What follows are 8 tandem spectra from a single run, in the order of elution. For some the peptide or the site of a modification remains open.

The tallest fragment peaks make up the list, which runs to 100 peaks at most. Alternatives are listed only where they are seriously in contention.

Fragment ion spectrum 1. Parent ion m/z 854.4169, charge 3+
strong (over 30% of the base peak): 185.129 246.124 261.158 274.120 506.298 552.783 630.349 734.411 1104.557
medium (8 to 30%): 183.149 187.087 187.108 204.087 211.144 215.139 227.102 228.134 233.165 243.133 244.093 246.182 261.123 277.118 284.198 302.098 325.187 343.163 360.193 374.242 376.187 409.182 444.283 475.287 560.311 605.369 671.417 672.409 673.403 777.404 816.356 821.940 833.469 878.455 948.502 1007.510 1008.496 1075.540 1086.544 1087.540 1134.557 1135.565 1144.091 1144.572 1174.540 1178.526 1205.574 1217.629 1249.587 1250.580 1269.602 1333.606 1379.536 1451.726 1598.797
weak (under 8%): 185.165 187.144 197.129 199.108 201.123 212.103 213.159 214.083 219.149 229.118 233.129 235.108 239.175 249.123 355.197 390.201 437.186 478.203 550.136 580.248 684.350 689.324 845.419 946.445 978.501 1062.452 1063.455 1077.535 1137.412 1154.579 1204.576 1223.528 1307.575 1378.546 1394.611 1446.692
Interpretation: SWGGPNTYVFSFIPETFPEKEK as its M+1 isotope - 0.65; alternatively SWGGPN(+0.98)TYVFSFIPETFPEKEK - 0.25
The 1 Da shift has two readings: isotope or deamidation.
Assignments, taking the likeliest candidate: internal GGP (212.10), a2 (246.12), b2 (274.12), internal PEK (355.20), y9^2 (552.78), y5 (630.35), y6 (777.40), y7 (878.46), y8 (1007.51), y9-18 (1086.54), y9-17 (1087.54), y9 (1104.56), b20-17^2 (1134.56), y20-17^2 (1135.57), b11-18 (1178.53), y10 (1217.63), y12 (1451.73), y13 (1598.80)

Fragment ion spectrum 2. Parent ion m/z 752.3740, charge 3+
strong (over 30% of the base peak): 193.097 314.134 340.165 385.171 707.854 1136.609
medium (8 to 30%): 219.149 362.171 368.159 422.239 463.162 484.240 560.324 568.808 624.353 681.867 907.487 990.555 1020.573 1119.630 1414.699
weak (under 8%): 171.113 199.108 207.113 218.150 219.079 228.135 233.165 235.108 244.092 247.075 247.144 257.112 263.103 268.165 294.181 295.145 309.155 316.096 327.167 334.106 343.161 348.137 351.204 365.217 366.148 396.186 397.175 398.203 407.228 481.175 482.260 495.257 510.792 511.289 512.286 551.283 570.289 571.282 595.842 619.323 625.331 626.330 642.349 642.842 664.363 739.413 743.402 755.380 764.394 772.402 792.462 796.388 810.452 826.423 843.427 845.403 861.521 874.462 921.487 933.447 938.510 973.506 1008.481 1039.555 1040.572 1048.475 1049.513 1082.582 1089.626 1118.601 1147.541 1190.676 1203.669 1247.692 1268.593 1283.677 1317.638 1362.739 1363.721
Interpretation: VFDMSFIPGLVDHPEYPYK as its M+1 isotope - 0.90
Modifications: none
Molecular formula: C108H152N22O29S
Theoretical neutral mass: 2253.0816 Da
Matched intensity: 16%
Order taken from the database: V1-F2, M4-F6, G9-L10, P14-E15, P17-K19
Assignments: a2 (219.15), b2 (247.14), b3 (362.17), y3 (407.23), y4 (570.29), y12^2 (707.85), y13^2 (764.39), y6 (796.39), y7 (933.45), y8 (1048.48), y9 (1147.54), y11 (1317.64), y12 (1414.70)

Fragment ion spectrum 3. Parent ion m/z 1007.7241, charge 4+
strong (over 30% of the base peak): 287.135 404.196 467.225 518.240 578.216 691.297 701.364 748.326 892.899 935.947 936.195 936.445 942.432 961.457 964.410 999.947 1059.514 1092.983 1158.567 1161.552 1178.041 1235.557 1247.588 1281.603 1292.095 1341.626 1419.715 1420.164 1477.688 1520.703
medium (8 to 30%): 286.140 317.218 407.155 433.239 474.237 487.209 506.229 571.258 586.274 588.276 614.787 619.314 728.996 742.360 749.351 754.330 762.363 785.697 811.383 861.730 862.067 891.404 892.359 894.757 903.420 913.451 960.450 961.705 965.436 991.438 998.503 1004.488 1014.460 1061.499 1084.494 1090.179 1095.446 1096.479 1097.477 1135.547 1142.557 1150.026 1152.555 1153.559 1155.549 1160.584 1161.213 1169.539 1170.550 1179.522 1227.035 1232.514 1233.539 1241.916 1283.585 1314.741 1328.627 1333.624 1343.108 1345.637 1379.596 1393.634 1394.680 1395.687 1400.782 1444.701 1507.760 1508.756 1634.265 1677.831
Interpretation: GQTPYGGVNLSDGVVLDGLWDVYNKFHMGNC(+57.02)AENTAK as its M+1 isotope - 0.90
Modifications: carbamidomethylation on C31
Molecular formula: C176H264N48O57S2
Theoretical neutral mass: 4025.8676 Da
Matched intensity: 48%
Order taken from the database: G1-T3, P4-V8, N9-L10, S11-V14, G18-L19, Y23-N24, G29-E33, N34-K37
Assignments: internal LDG (286.14), b3 (287.14), y4 (433.24), internal PYGGV (474.24), internal PYGGVN (588.28), y18^3 (729.00), b8-18 (742.36), y13^2 (754.33), y20^3 (785.70), y22^3 (861.73), y22^3 iso1 (862.07), y15^2 (892.90), y23^3 (894.76), y34^4 (935.95), y34^4 iso1 (936.20), y34^4 iso2 (936.45), y16^2 (942.43), y9 (964.41), y17-17^2 (991.44), y17^2 (999.95), y18^2 (1092.98), y10 (1095.45), y20-17^2 (1169.54), y20^2 (1178.04), y21-17^2 (1227.04), y11 (1232.51), y21^2 (1235.56), y34^3 (1247.59), y22-17^2 (1283.59), y22^2 (1292.10), b14-17 (1328.63), y23^2 (1341.63), b14 (1345.64), y12 (1379.60), b15 (1444.70), y27^2 (1520.70), y29^2 (1634.27)

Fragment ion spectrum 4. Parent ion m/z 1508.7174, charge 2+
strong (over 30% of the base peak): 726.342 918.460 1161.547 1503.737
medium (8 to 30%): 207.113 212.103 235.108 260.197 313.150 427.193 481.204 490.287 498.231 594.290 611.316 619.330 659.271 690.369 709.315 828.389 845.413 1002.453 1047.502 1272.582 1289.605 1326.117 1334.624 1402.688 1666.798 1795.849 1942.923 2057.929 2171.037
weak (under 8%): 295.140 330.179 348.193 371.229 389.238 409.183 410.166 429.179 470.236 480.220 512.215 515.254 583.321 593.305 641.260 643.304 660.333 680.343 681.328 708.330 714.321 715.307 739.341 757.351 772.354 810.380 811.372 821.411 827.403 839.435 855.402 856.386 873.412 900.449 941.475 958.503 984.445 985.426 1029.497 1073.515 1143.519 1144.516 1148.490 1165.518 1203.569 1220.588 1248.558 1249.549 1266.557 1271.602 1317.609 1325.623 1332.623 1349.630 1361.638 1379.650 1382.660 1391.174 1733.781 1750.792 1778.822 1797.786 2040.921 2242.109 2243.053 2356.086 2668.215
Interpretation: SFIPNTNALDFEYTLQNEPMAETEIK as its M+1 isotope - 0.99
Modifications: none
Molecular formula: C134H203N31O46S
Theoretical neutral mass: 3014.4219 Da
Matched intensity: 75%
Order taken from the database: S1-F2, P4-T6, N7-A8, I25-K26
Assignments: a2 (207.11), internal PN (212.10), b2 (235.11), y2 (260.20), internal PNT-18 (295.14), internal PNT (313.15), b3-18 (330.18), b3 (348.19), y3-18 (371.23), y3 (389.24), internal PNTN (427.19), internal EPMA (429.18), y4 (490.29), internal PNTNA (498.23), internal PNTNAL (611.32), y5 (619.33), b6-17 (643.30), internal PMAETE (659.27), b6 (660.33), y6 (690.37), b7-17 (757.35), y7 (821.41), b8-18 (827.40), b8-17 (828.39), b8 (845.41), y8-18 (900.45), y8 (918.46), b9-17 (941.48), b9 (958.50), y9-18 (1029.50), y9 (1047.50), b10 (1073.52), y10-18 (1143.52), y10-17 (1144.52), y10 (1161.55), b11-17 (1203.57), b11 (1220.59), y11-18 (1271.60), y11-17 (1272.58), y11 (1289.61), y23-18^2 (1325.62), y23-17^2 (1326.12), b12-17 (1332.62), y23^2 (1334.62), b12 (1349.63), y24-17^2 (1382.66), y24^2 (1391.17), y12 (1402.69), y13 (1503.74), y14 (1666.80), y15-17 (1778.82), y15 (1795.85), y16 (1942.92), y17-17 (2040.92), y17 (2057.93), y18 (2171.04), y20 (2356.09), y23 (2668.22)

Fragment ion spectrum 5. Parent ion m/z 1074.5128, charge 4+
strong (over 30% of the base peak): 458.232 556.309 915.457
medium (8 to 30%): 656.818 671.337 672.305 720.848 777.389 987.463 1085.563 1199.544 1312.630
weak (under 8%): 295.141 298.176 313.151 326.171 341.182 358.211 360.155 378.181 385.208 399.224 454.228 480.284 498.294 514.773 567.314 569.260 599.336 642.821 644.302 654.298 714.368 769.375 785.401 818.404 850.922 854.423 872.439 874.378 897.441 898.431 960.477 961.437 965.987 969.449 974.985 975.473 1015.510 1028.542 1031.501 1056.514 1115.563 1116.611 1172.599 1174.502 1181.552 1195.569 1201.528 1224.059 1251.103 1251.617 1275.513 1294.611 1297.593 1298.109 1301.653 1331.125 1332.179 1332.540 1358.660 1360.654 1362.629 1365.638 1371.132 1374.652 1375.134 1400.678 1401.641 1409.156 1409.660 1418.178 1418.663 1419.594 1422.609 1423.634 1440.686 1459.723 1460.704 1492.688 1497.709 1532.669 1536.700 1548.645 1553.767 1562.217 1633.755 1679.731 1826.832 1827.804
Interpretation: LPSTVTDASDPDIQLFFTVTSHQC(+57.02)SSTGESGLPFDPTNPK as its M+1 isotope - 0.90; alternatively PLSTVTDASDPDIQLFFTVTSHQC(+57.02)SSTGESGLPFDPTNPK as its M+1 isotope - 0.05
The peaks leave doubt about the order of one residue pair.
Modifications: carbamidomethylation on C24
Molecular formula: C187H285N47O67S
Theoretical neutral mass: 4293.0060 Da
Matched intensity: 72%
Order taken from the database: L1-S3, P11-D12, T18-H22, P36-T37, N38-K40
Assignments, taking the likeliest candidate: internal PTN-18 (295.14), b3 (298.18), internal PTN (313.15), internal PDI (326.17), y3-17 (341.18), y3 (358.21), internal PFD (360.16), internal PSTV (385.21), b4 (399.22), internal PDIQ (454.23), y8^2 (458.23), b5-18 (480.28), b5 (498.29), y9^2 (514.77), y5 (556.31), internal PDIQL (567.31), b6 (599.34), y6 (671.34), b7 (714.37), b8 (785.40), y7 (818.40), b9-18 (854.42), b9 (872.44), y8-18 (897.44), y8-17 (898.43), y8 (915.46), y18^2 (961.44), b10-18 (969.45), b10 (987.46), y9 (1028.54), y10 (1085.56), y11 (1172.60), b12 (1199.54), y23^2 (1224.06), b23^2 (1251.10), b13-18 (1294.61), y24^2 (1297.59), y12 (1301.65), b13 (1312.63), b24^2 (1331.13), y13 (1358.66), y25-17^2 (1362.63), b25-18^2 (1365.64), y25^2 (1371.13), b25^2 (1374.65), b26-18^2 (1409.16), b26-17^2 (1409.66), b26^2 (1418.18), y26-18^2 (1418.66), b14 (1440.69), y14 (1459.72), b15 (1553.77), y16 (1633.76)

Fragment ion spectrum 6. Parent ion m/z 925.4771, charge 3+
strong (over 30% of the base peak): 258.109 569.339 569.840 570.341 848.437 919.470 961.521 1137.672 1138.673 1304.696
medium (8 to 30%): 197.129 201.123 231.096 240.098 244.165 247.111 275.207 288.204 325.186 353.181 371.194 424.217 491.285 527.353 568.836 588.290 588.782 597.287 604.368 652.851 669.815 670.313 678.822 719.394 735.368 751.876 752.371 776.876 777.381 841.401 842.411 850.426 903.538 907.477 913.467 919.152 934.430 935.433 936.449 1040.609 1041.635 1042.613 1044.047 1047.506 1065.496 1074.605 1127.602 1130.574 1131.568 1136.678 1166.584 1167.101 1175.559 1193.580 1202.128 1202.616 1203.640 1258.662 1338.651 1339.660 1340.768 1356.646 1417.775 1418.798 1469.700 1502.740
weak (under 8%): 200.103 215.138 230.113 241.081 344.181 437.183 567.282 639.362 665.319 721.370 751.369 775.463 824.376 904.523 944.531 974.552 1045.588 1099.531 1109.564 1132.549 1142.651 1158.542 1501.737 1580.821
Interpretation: EQLANMHIQQYLTELLEDLTDKK as its M+1 isotope - 0.99
Modifications: none
Molecular formula: C121H197N31O41S
Theoretical neutral mass: 2772.4004 Da
Matched intensity: 50%
Order taken from the database: E1-Q2, I8-Q9, T20-D21
Assignments: internal LT-18 (197.13), internal LT (215.14), a2 (230.11), internal TE (231.10), b2-18 (240.10), b2-17 (241.08), b2 (258.11), y2 (275.21), internal LTE (344.18), b3-18 (353.18), b3 (371.19), b4-18 (424.22), y4 (491.29), b10-18^2 (588.29), b10-17^2 (588.78), b10^2 (597.29), y5 (604.37), y11^2 (652.85), b11-18^2 (669.82), b11-17^2 (670.31), b11^2 (678.82), y6 (719.39), b12^2 (735.37), b13-18^2 (776.88), b13-17^2 (777.38), b7 (824.38), b14-18^2 (841.40), y7 (848.44), b14^2 (850.43), p-18^3 (919.15), p-17^3 (919.47), y8 (961.52), y17^2 (1044.05), b9-18 (1047.51), b9 (1065.50), y9 (1074.61), y18^2 (1109.56), y19^2 (1166.58), b10-18 (1175.56), b10 (1193.58), y20^2 (1202.13), y10 (1203.64), y21^2 (1258.66), y11 (1304.70), b11-18 (1338.65), b11-18 iso1 (1339.66), b11 (1356.65), y12 (1417.78), b12 (1469.70), y13 (1580.82)

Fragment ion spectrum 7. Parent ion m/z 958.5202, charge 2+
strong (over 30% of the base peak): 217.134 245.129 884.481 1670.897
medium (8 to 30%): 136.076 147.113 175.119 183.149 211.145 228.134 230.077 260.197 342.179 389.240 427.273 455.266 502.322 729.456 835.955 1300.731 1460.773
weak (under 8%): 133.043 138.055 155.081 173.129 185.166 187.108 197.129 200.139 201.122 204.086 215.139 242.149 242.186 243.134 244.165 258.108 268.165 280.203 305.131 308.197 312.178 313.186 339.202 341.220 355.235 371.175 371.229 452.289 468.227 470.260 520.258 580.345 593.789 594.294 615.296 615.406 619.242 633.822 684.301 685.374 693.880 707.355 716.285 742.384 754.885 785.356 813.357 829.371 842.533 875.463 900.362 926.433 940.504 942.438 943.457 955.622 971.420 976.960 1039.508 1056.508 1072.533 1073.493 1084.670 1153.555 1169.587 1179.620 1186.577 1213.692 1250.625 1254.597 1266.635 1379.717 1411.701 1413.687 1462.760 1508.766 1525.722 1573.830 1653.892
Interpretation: FPPIC(+57.02)SEELINLLELK as its M+1 isotope - 0.99
Modifications: carbamidomethylation on C5
Molecular formula: C88H143N19O26S
Theoretical neutral mass: 1914.0172 Da
Matched intensity: 73%
Order taken from the database: none
Assignments: imm(C(cam)) (133.04), y1 (147.11), internal PI-28 (183.15), internal IN-28 (200.14), internal PI (211.15), internal EL-28 (215.14), a2 (217.13), internal IN (228.13), y2-18 (242.19), internal EL (243.13), b2 (245.13), y2 (260.20), internal PPI (308.20), internal LIN (341.22), b3 (342.18), internal PIC(+57.02) (371.18), y3-18 (371.23), y3 (389.24), a4 (427.27), b4 (455.27), internal PPIC(+57.02) (468.23), internal ELIN (470.26), y4 (502.32), b5 (615.30), y5 (615.41), internal PPIC(+57.02)SE (684.30), y6 (729.46), b7-18 (813.36), y14^2 (835.96), y7 (842.53), y15-18^2 (875.46), y15^2 (884.48), y8 (955.62), b9 (1073.49), y9 (1084.67), b10 (1186.58), y10 (1213.69), y11 (1300.73), b12 (1413.69), y12 (1460.77), b13-18 (1508.77), y13 (1573.83), y14-17 (1653.89), y14 (1670.90)

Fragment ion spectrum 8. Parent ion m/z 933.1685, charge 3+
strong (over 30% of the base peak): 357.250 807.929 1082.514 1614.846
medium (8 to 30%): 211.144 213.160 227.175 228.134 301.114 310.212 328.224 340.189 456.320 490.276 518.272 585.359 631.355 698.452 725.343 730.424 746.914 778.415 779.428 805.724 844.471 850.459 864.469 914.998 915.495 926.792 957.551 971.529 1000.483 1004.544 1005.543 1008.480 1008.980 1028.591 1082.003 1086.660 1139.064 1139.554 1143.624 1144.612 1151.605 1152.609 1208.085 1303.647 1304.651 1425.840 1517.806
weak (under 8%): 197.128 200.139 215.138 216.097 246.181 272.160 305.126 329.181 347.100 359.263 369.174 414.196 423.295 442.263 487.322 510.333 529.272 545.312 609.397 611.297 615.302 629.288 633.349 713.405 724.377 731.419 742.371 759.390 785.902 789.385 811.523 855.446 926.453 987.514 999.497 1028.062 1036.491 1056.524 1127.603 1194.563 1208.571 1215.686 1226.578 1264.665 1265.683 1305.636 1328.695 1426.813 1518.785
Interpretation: GNEINTLLLTLPPILEYLEDNQRK as its M+1 isotope - 0.75; alternatively GNEIN(+0.98)TLLLTLPPILEYLEDNQRK - 0.15
The 1 Da shift has two readings: isotope or deamidation.
Assignments, taking the likeliest candidate: b3 (301.11), internal TLL-18 (310.21), internal TLL (328.22), internal INT (329.18), b4 (414.20), internal INTL (442.26), y4 (545.31), b6 (629.29), b7-18 (724.38), b7-17 (725.34), b7 (742.37), y12^2 (759.39), y6 (789.39), y13^2 (807.93), b8 (855.45), y14^2 (864.47), y15^2 (915.00), y15^2 iso1 (915.50), y16^2 (971.53), y17^2 (1028.06), y9 (1194.56), y12 (1517.81), y13 (1614.85)

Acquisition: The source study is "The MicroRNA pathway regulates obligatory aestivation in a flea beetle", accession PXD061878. Organism(s): Psylliodes chrysocephalus. Conditions of this sample: material: whole body, adult females (pool of 4). Peptides were produced with trypsin as the protease. The instrument in this experiment was Q Exactive; ions were fragmented by HCD.